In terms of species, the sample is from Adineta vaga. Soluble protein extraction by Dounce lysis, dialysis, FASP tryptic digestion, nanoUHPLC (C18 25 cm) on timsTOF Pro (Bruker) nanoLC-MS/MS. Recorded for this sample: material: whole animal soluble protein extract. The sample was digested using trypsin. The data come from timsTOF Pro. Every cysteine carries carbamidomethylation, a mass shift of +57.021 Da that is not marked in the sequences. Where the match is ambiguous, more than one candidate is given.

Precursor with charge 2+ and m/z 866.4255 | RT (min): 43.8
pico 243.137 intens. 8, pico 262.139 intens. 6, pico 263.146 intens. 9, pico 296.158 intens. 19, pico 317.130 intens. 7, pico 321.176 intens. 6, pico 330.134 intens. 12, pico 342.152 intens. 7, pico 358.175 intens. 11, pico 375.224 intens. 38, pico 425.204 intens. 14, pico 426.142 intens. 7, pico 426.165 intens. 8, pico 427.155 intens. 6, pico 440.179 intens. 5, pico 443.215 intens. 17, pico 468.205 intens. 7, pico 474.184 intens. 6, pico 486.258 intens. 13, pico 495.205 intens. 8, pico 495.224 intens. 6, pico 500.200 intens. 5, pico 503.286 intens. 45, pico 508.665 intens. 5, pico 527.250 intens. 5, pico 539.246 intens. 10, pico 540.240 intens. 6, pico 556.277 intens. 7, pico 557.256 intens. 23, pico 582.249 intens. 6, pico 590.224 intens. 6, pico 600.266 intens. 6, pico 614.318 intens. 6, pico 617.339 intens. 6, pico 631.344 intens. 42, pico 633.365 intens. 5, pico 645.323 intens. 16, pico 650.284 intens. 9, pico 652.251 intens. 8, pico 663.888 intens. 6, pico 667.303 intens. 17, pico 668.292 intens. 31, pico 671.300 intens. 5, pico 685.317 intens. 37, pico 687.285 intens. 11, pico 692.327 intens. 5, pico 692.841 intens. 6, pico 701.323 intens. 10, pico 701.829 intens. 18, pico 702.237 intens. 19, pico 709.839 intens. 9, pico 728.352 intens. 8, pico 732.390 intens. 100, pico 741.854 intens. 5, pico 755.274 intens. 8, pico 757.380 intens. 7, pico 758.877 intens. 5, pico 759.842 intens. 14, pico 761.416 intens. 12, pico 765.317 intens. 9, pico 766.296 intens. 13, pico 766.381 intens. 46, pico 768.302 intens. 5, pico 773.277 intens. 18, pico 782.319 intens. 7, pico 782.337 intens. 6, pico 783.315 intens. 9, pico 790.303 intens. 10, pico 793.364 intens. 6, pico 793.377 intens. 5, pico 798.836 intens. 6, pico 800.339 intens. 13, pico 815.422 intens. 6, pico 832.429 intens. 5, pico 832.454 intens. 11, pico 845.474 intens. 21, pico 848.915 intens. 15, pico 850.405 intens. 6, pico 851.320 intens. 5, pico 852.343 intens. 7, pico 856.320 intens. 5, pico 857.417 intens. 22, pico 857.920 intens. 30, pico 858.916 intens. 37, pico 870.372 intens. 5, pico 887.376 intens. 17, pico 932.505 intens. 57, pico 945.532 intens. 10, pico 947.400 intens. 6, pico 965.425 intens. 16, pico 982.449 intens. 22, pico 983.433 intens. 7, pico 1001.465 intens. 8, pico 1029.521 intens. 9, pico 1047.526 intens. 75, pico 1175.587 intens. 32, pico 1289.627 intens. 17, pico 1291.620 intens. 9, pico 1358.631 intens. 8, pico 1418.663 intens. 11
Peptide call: EALENQDSITQQLDK
Estimated confidence: 99%
PTMs: none; Precursor error: +2.4 ppm; Matched intensity: 62%; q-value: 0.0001
Ions assigned:
- y2+, 262.139
- b3-H2O+, 296.158
- int TQQ, 358.175
- y3+, 375.224
- b4-H2O+, 425.204
- b4+, 443.215
- y4-NH3+, 486.258
- y4+, 503.286
- b5-H2O+, 539.246
- b5-NH3+, 540.240
- b5+, 557.256
- y5-NH3+, 614.318
- y5+, 631.344
- y11++, 645.323
- b6-H2O+, 667.303
- b6-NH3+, 668.292
- b6+, 685.317
- y12-NH3++, 701.323
- y12++, 709.839
- y6+, 732.390
- y13-H2O++, 757.380
- y13++, 766.381
- b7-H2O+, 782.337
- b7-NH3+, 783.315
- y14-NH3++, 793.377
- b7+, 800.339
- y7+, 845.474
- precursor-H2O++, 857.417
- precursor-NH3++, 857.920
- b8+, 887.376
- y8+, 932.505
- b9-H2O+, 982.449
- b9-NH3+, 983.433
- y9-H2O+, 1029.521
- y9+, 1047.526
- y10+, 1175.587
- y11+, 1289.627
- y12+, 1418.663